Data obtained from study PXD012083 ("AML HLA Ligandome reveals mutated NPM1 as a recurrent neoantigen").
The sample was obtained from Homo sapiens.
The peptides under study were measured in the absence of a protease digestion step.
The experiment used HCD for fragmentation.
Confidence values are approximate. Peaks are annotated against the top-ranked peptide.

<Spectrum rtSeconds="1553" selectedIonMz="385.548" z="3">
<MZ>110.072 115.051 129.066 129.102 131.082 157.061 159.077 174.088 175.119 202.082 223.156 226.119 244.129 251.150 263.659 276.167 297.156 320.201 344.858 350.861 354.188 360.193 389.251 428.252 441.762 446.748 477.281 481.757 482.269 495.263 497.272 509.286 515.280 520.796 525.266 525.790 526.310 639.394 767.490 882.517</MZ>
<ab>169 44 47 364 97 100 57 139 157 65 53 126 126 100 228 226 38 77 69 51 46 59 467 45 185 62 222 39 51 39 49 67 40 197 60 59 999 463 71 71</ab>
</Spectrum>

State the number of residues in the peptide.
A total of 10 residues.

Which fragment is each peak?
{"175.119": "y1", "276.167": "y2", "389.251": "y3", "526.310": "y4", "263.659": "y4++", "639.394": "y5", "320.201": "y5++", "767.490": "y6", "882.517": "y7", "441.762": "y7++", "477.281": "y8++", "520.796": "y9++", "202.082": "b2", "509.286": "y4-NH3", "481.757": "b9-H2O++", "174.088": "a2", "131.082": "internal-SA-CO", "159.077": "internal-SA", "223.156": "internal-IH-CO", "244.129": "internal-DK", "251.150": "internal-IH", "428.252": "internal-ADKI", "110.072": "Imm-H"}

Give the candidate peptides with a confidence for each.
{"NSADKIHITR": "secure"}